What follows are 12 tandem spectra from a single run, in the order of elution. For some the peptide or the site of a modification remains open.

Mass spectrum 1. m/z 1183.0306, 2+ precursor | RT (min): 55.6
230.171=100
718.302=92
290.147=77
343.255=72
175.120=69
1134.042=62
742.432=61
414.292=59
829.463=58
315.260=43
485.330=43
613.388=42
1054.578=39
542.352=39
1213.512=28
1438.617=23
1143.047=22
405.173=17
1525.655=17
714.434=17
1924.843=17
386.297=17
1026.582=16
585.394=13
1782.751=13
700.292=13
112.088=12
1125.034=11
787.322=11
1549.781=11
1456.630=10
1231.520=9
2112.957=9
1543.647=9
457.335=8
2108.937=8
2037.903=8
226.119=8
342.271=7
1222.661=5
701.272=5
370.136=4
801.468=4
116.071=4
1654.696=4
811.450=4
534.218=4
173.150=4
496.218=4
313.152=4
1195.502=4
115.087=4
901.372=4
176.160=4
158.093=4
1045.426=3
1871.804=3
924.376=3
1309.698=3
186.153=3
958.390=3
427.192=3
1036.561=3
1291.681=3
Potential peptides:
  [+229.1629]-LAAGAESPQPASGNS[+79.9663]PSEDDR | confident, 99%
Taxon: Mus musculus
What each peak is:
m/z 112.088: Imm-R-NH3
m/z 158.093: y1-NH3
m/z 175.120: y1
m/z 226.119: int(PQ)
m/z 230.171: cleaved tag
m/z 290.147: y2
m/z 313.152: int(SPQ)
m/z 315.260: a1
m/z 343.255: b1
m/z 386.297: a2
m/z 405.173: y3
m/z 414.292: b2
m/z 427.192: int(PASGN)
m/z 457.335: a3
m/z 485.330: b3
m/z 534.218: y4
m/z 542.352: b4
m/z 585.394: a5
m/z 613.388: b5
m/z 700.292: y6-H2O
m/z 701.272: y6-NH3
m/z 714.434: a6
m/z 718.302: y6
m/z 742.432: b6
m/z 787.322: y7-H3PO4
m/z 801.468: a7
m/z 811.450: b7-H2O
m/z 829.463: b7
m/z 901.372: y8-H3PO4
m/z 958.390: y9-H3PO4
m/z 1026.582: a9
m/z 1036.561: b9-H2O
m/z 1045.426: y10-H3PO4
m/z 1054.578: b9
m/z 1134.042: precursor-H3PO4++
m/z 1213.512: y12-H3PO4
m/z 1222.661: b11
m/z 1291.681: b12-H2O
m/z 1309.698: b12
m/z 1438.617: y14-H3PO4
m/z 1525.655: y15-H3PO4
m/z 1549.781: b15-H3PO4
m/z 1654.696: y16-H3PO4
m/z 1782.751: y18-H3PO4
m/z 1924.843: y20-H3PO4

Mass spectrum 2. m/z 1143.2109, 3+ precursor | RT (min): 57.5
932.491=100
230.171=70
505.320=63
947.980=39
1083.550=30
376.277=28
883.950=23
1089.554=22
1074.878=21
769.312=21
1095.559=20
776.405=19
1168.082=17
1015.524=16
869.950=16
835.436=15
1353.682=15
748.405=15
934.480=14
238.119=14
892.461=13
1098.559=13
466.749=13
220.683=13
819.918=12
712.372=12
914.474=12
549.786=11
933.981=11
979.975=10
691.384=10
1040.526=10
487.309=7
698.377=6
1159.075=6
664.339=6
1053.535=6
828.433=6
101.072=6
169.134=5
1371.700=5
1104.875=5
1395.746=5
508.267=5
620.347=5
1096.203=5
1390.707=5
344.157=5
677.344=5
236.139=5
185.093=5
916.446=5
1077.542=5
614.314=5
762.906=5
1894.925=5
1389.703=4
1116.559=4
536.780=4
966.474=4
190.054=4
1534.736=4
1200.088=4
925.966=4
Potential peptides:
  [+42.0106]-M[+15.9949]EEGGRDK[+229.1629]TPVQSQQPSATT[+79.9663]PSGADEK[+229.1629] | probable, 85%
Taxon: Mus musculus
What each peak is:
m/z 101.072: Imm-Q
m/z 190.054: b1
m/z 230.171: cleaved tag
m/z 344.157: int(QSQ)
m/z 376.277: y1
m/z 466.749: y7++
m/z 487.309: y2-H2O
m/z 505.320: y2
m/z 508.267: y8-H3PO4++
m/z 620.347: y3
m/z 691.384: y4
m/z 748.405: y5
m/z 769.312: b7-CH4SO
m/z 835.436: y6
m/z 914.474: y7-H2O
m/z 932.491: y7
m/z 979.975: b15++
m/z 1015.524: y8-H3PO4
m/z 1371.700: y12-H3PO4

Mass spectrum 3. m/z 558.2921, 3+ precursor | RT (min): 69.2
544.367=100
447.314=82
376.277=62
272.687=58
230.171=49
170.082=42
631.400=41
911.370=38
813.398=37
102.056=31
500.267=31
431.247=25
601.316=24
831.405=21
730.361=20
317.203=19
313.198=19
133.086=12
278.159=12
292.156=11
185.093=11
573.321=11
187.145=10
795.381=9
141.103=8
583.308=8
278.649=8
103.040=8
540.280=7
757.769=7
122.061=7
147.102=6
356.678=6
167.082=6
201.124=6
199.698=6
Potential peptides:
  [+229.1629]-SNS[+79.9663]TETLSPAK[+229.1629] | likely, 80%
  [+229.1629]-SNST[+79.9663]ETLSPAK[+229.1629] | unlikely, 15%
Taxon: Mus musculus
What each peak is for the leading candidate:
m/z 102.056: Imm-E
m/z 167.082: int(SP-H2O)
m/z 185.093: int(SP)
m/z 201.124: int(LS)
m/z 230.171: cleaved tag
m/z 272.687: y3++
m/z 317.203: b1
m/z 376.277: y1
m/z 431.247: b2
m/z 447.314: y2
m/z 500.267: b3-H3PO4
m/z 544.367: y3
m/z 601.316: b4-H3PO4
m/z 631.400: y4
m/z 730.361: b5-H3PO4
m/z 831.405: b6-H3PO4
m/z 911.370: b6-H2O

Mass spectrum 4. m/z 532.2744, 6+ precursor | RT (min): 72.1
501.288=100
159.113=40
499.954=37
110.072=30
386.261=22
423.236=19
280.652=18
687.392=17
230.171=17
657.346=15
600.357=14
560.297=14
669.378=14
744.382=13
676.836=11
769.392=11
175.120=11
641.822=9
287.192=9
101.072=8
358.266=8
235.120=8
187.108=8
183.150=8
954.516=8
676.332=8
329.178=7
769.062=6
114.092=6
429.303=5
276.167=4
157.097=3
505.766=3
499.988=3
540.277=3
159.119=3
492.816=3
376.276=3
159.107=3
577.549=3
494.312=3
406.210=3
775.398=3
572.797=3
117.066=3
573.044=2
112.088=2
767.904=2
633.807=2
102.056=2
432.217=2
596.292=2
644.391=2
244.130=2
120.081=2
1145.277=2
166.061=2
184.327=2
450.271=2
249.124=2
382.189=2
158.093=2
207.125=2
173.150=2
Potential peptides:
  [+229.1629]-GVDVSVGSQHEDRK[+229.1629]DS[+79.9663]PISPHFTR | likely, 80%
  [+229.1629]-GVDVSVGS[+79.9663]QHEDRK[+229.1629]DSPISPHFTR | unlikely, 15%
Taxon: Mus musculus
What each peak is for the leading candidate:
m/z 101.072: Imm-Q
m/z 102.056: Imm-E
m/z 110.072: Imm-H
m/z 112.088: Imm-R-NH3
m/z 120.081: Imm-F
m/z 157.097: int(VG)
m/z 158.093: y1-NH3
m/z 159.113: int(VS-CO)
m/z 175.120: y1
m/z 187.108: int(VS)
m/z 207.125: int(PH-CO)
m/z 230.171: cleaved tag
m/z 235.120: int(PH)
m/z 244.130: int(SVG)
m/z 249.124: int(FT)
m/z 276.167: y2
m/z 280.652: y4++
m/z 287.192: b1
m/z 329.178: y5++
m/z 358.266: a2
m/z 382.189: int(PHF)
m/z 386.261: b2
m/z 406.210: y3-NH3
m/z 423.236: y3
m/z 501.288: b3
m/z 560.297: y4
m/z 600.357: b4
m/z 657.346: y5
m/z 669.378: b5-H2O
m/z 687.392: b5
m/z 744.382: y6
m/z 954.516: y8

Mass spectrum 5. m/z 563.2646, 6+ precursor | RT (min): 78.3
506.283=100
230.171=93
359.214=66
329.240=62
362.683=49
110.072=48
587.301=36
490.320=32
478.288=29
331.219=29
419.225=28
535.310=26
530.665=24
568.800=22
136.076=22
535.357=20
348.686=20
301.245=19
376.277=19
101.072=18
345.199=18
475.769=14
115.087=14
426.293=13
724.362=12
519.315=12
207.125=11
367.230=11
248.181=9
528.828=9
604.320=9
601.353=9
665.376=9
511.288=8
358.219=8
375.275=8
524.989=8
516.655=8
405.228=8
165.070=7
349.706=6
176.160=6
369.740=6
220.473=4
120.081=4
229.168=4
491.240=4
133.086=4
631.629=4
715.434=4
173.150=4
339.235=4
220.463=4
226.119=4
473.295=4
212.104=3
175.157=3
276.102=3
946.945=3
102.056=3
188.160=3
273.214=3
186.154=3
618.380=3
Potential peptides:
  [+229.1629]-NGADHLLADAYSGHDGS[+79.9663]PEM[+15.9949]QPAPQNK[+229.1629] | likely, 65%
  [+229.1629]-NGADHLLADAYS[+79.9663]GHDGSPEM[+15.9949]QPAPQNK[+229.1629] | unlikely, 20%
  [+229.1629]-NGADHLLADAY[+79.9663]SGHDGSPEM[+15.9949]QPAPQNK[+229.1629] | unlikely, 10%
Taxon: Mus musculus
What each peak is for the leading candidate:
m/z 101.072: Imm-Q
m/z 102.056: Imm-E
m/z 110.072: Imm-H
m/z 136.076: Imm-Y
m/z 226.119: int(QP)
m/z 230.171: cleaved tag
m/z 276.102: int(M[+15.9949]Q)
m/z 349.706: y4-NH3++
m/z 358.219: y4++
m/z 362.683: b5++
m/z 376.277: y1
m/z 419.225: b6++
m/z 473.295: y2-NH3
m/z 475.769: b7++
m/z 490.320: y2
m/z 511.288: b8++
m/z 568.800: b9++
m/z 587.301: b4
m/z 601.353: y3-NH3
m/z 604.320: b10++
m/z 618.380: y3
m/z 715.434: y4
m/z 724.362: b5
m/z 946.945: b17-H3PO4++

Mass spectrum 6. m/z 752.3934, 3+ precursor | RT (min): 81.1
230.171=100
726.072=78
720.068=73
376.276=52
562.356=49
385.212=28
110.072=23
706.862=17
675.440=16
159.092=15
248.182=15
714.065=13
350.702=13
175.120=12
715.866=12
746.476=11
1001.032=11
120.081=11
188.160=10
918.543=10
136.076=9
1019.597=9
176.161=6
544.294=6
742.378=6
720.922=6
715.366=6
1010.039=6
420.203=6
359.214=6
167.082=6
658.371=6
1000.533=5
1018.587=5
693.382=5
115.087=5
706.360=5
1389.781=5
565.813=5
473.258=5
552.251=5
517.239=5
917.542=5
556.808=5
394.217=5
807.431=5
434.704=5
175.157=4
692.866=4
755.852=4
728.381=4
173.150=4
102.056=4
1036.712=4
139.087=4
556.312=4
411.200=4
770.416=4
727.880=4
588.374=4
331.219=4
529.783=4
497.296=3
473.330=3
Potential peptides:
  [+229.1629]-ENARS[+79.9663]PSSVTGNALWK[+229.1629] | likely, 80%
  [+229.1629]-ENARSPS[+79.9663]SVTGNALWK[+229.1629] | unlikely, 10%
  [+229.1629]-ENARSPSS[+79.9663]VTGNALWK[+229.1629] | unlikely, 10%
Taxon: Mus musculus
What each peak is for the leading candidate:
m/z 102.056: Imm-E
m/z 159.092: Imm-W
m/z 230.171: cleaved tag
m/z 331.219: a1
m/z 350.702: b4++
m/z 359.214: b1
m/z 376.276: y1
m/z 385.212: b5-H3PO4++
m/z 473.258: b2
m/z 517.239: b7-H2O++
m/z 544.294: b3
m/z 562.356: y2
m/z 675.440: y3
m/z 706.360: b12-H3PO4++
m/z 746.476: y4
m/z 917.542: y6
m/z 1018.587: y7

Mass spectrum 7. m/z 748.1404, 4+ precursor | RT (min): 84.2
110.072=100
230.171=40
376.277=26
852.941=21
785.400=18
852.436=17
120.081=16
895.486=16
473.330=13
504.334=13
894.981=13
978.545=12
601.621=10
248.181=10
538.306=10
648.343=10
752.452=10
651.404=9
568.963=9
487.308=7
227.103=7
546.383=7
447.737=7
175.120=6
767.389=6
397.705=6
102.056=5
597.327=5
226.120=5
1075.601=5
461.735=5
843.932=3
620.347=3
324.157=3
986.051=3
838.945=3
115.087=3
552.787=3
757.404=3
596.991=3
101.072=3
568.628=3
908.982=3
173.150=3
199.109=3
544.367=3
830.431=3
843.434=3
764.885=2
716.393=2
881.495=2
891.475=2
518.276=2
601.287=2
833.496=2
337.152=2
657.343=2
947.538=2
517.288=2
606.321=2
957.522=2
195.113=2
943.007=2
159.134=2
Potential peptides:
  [+229.1629]-TETSHHLS[+79.9663]LDRTNIPPETFQK[+229.1629] | probable, 90%
  [+229.1629]-TETSHHLSLDRT[+79.9663]NIPPETFQK[+229.1629] | unlikely, 10%
Taxon: Mus musculus
What each peak is for the leading candidate:
m/z 101.072: Imm-Q
m/z 102.056: Imm-E
m/z 110.072: Imm-H
m/z 120.081: Imm-F
m/z 195.113: int(PP)
m/z 199.109: int(PE-CO)
m/z 227.103: int(PE)
m/z 230.171: cleaved tag
m/z 324.157: int(PPE)
m/z 376.277: y1
m/z 461.735: b6++
m/z 487.308: y2-NH3
m/z 504.334: y2
m/z 518.276: b7++
m/z 538.306: y7++
m/z 552.787: b8-H3PO4++
m/z 601.287: b13+++
m/z 620.347: a4
m/z 648.343: b4
m/z 651.404: y3
m/z 752.452: y4
m/z 757.404: a5
m/z 767.389: b5-H2O
m/z 785.400: b5
m/z 852.436: b13-H3PO4++
m/z 852.941: b13-H3PO4++ isotope
m/z 881.495: y5
m/z 908.982: b14-H3PO4++
m/z 978.545: y6
m/z 1075.601: y7

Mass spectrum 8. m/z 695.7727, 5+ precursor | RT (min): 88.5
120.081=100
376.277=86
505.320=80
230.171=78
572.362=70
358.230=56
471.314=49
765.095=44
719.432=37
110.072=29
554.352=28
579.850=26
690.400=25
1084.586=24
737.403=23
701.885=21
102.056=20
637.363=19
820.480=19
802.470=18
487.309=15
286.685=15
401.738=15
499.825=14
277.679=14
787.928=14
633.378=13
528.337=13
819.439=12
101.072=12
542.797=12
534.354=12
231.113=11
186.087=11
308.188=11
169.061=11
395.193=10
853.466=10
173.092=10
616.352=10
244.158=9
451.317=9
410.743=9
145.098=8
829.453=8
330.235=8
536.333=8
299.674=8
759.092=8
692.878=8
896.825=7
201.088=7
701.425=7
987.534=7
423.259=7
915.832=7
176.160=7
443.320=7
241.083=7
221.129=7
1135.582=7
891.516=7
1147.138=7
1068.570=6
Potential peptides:
  [+229.1629]-QLTFTAEDSGK[+229.1629]ESK[+229.1629]T[+79.9663]PPAEGQEK[+229.1629] | possible, 50%
  [+229.1629]-QLTFTAEDS[+79.9663]GK[+229.1629]ESK[+229.1629]TPPAEGQEK[+229.1629] | unlikely, 30%
  [+229.1629]-QLTFTAEDSGK[+229.1629]ES[+79.9663]K[+229.1629]TPPAEGQEK[+229.1629] | unlikely, 20%
Taxon: Mus musculus
What each peak is for the leading candidate:
m/z 101.072: Imm-Q
m/z 102.056: Imm-E
m/z 120.081: Imm-F
m/z 145.098: int(TA-CO)
m/z 173.092: int(TA)
m/z 186.087: int(GQ)
m/z 201.088: int(AE)
m/z 230.171: cleaved tag
m/z 244.158: y2-H2O++
m/z 308.188: y3-H2O++
m/z 330.235: a1
m/z 358.230: b1
m/z 376.277: y1
m/z 395.193: int(PPAE)
m/z 443.320: a2
m/z 471.314: b2
m/z 487.309: y2-H2O
m/z 505.320: y2
m/z 542.797: y8++
m/z 554.352: b3-H2O
m/z 572.362: b3
m/z 616.352: y3-NH3
m/z 633.378: y3
m/z 690.400: y4
m/z 701.425: b4-H2O
m/z 719.432: b4
m/z 802.470: b5-H2O
m/z 819.439: y5
m/z 820.480: b5
m/z 891.516: b6
m/z 987.534: y7
m/z 1084.586: y8
m/z 1135.582: b8
m/z 1147.138: b15-H3PO4++

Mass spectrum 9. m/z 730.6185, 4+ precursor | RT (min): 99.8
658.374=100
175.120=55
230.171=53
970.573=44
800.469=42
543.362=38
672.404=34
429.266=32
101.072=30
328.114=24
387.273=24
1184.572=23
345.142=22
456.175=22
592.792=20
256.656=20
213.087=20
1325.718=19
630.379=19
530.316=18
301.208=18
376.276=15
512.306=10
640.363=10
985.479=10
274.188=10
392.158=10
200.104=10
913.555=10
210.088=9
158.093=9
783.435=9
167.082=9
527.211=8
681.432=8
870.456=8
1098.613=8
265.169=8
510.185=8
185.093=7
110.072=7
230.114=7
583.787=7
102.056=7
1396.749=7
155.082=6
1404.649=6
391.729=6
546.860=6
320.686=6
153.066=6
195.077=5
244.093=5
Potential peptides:
  [+229.1629]-AQTQPDDQAIQAGS[+79.9663]TQGLQEGVLVR | possible, 60%
  [+229.1629]-AQTQPDDQAIQAGST[+79.9663]QGLQEGVLVR | possible, 40%
Taxon: Mus musculus
What each peak is for the leading candidate:
m/z 101.072: Imm-Q
m/z 102.056: Imm-E
m/z 158.093: y1-NH3
m/z 175.120: y1
m/z 185.093: int(PD-CO)
m/z 200.104: int(QA)
m/z 213.087: int(PD)
m/z 230.114: int(QT)
m/z 230.171: cleaved tag
m/z 244.093: int(DQ)
m/z 274.188: y2
m/z 301.208: b1
m/z 328.114: int(PDD)
m/z 387.273: y3
m/z 391.729: y7-H2O++
m/z 429.266: b2
m/z 456.175: int(QPDD)
m/z 512.306: b3-H2O
m/z 527.211: int(PDDQA)
m/z 530.316: b3
m/z 543.362: y5
m/z 630.379: a4
m/z 640.363: b4-H2O
m/z 658.374: b4
m/z 672.404: y6
m/z 783.435: y7-NH3
m/z 800.469: y7
m/z 870.456: b6
m/z 913.555: y8
m/z 970.573: y9
m/z 985.479: b7
m/z 1184.572: b9
m/z 1325.718: y13-H3PO4
m/z 1396.749: y14-H3PO4

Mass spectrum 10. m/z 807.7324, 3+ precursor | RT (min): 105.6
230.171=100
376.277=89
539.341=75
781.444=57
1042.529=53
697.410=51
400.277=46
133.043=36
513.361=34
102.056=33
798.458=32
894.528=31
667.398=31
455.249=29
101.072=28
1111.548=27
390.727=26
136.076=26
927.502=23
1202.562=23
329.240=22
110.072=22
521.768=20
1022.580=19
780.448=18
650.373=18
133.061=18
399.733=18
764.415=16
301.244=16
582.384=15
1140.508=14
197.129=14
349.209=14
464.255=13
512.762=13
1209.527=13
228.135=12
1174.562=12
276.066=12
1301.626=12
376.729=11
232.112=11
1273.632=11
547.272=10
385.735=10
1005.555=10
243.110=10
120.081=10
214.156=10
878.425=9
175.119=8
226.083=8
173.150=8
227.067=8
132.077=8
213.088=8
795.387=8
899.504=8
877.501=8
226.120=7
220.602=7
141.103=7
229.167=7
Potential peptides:
  [+229.1629]-VAIS[+79.9663]DTEDC[+57.0215]VQLNQYK[+229.1629] | confident, 99%
Taxon: Mus musculus
What each peak is:
m/z 101.072: Imm-Q
m/z 102.056: Imm-E
m/z 133.043: Imm-C(cam)
m/z 136.076: Imm-Y
m/z 228.135: int(VQ)
m/z 230.171: cleaved tag
m/z 243.110: int(NQ)
m/z 276.066: int(DC[+57.0215])
m/z 301.244: a1
m/z 329.240: b1
m/z 376.277: y1
m/z 400.277: b2
m/z 513.361: b3
m/z 539.341: y2
m/z 582.384: b4-H3PO4
m/z 650.373: y3-NH3
m/z 667.398: y3
m/z 697.410: b5-H3PO4
m/z 764.415: y4-NH3
m/z 781.444: y4
m/z 795.387: b5
m/z 798.458: b6-H3PO4
m/z 877.501: y5-NH3
m/z 878.425: b6-H2O
m/z 894.528: y5
m/z 927.502: b7-H3PO4
m/z 1005.555: y6-NH3
m/z 1022.580: y6
m/z 1042.529: b8-H3PO4
m/z 1140.508: b8
m/z 1202.562: b9-H3PO4
m/z 1301.626: b10-H3PO4

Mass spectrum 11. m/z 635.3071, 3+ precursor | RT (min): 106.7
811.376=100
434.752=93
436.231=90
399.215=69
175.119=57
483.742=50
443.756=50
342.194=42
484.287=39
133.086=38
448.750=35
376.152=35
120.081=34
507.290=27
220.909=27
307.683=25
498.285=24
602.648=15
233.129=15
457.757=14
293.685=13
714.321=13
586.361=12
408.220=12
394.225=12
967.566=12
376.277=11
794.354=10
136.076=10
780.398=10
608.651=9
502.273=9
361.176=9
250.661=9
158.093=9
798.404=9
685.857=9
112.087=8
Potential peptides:
  [+229.1629]-NRNS[+79.9663]NVVPYDFNR | confident, 99%
What each peak is:
m/z 112.087: Imm-R-NH3
m/z 120.081: Imm-F
m/z 136.076: Imm-Y
m/z 158.093: y1-NH3
m/z 175.119: y1
m/z 250.661: b2++
m/z 307.683: b3++
m/z 342.194: b4-H3PO4++
m/z 376.152: int(PYD)
m/z 399.215: b5-H3PO4++
m/z 436.231: y3
m/z 448.750: b6-H3PO4++
m/z 498.285: b7-H3PO4++
m/z 586.361: a3
m/z 602.648: precursor-H3PO4+++
m/z 685.857: b10-H3PO4++
m/z 714.321: y5
m/z 794.354: y6-NH3
m/z 811.376: y6

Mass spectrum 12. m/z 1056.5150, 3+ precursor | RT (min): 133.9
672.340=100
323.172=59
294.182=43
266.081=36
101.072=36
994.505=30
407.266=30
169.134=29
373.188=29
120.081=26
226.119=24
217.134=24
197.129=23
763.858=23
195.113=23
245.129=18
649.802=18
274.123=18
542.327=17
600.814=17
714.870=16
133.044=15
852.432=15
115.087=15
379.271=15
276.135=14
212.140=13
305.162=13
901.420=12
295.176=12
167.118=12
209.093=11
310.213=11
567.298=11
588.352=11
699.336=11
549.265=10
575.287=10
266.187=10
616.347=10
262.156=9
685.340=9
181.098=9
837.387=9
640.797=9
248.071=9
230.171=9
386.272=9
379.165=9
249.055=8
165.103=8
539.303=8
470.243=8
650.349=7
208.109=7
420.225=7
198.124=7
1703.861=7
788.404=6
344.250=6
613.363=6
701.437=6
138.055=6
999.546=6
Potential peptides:
  [+229.1629]-RSSAGS[+79.9663]LESNVEFQPFQPPQPPVLC[+57.0215]S | unlikely, 35%
  [+229.1629]-RSS[+79.9663]AGSLESNVEFQPFQPPQPPVLC[+57.0215]S | unlikely, 25%
  [+229.1629]-RS[+79.9663]SAGSLESNVEFQPFQPPQPPVLC[+57.0215]S | unlikely, 20%
Taxon: Mus musculus
What each peak is for the leading candidate:
m/z 101.072: Imm-Q
m/z 120.081: Imm-F
m/z 133.044: Imm-C(cam)
m/z 230.171: cleaved tag
m/z 248.071: y2-H2O
m/z 266.081: y2
m/z 294.182: int(PPV)
m/z 310.213: int(PVL)
m/z 323.172: int(QPP)
m/z 373.188: int(FQP)
m/z 379.165: y3
m/z 386.272: b1
m/z 407.266: int(PPVL)
m/z 420.225: int(PPQP)
m/z 470.243: int(PFQP)
m/z 542.327: b3-H2O
m/z 549.265: b8++
m/z 567.298: int(PFQPP)
m/z 575.287: y5
m/z 600.814: b10-H3PO4++
m/z 613.363: b4-H2O
m/z 616.347: int(PPQPPV)
m/z 640.797: b10-H2O++
m/z 649.802: b10++
m/z 650.349: b11-H3PO4++
m/z 672.340: y6
m/z 699.336: b11++
m/z 714.870: b12-H3PO4++
m/z 763.858: b12++
m/z 788.404: b13-H3PO4++
m/z 837.387: b13++
m/z 852.432: b14-H3PO4++
m/z 901.420: b14++
m/z 994.505: y9
m/z 999.546: b8-H3PO4
m/z 1703.861: b14-H3PO4

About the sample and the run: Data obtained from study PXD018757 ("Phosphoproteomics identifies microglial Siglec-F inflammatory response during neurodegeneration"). The sample comes from Mus musculus. Sample details: method: TMT labelled, phosphopeptide enrichment, LC-MS/MS. Proteolytic enzyme: trypsin. Peptides were fragmented with HCD.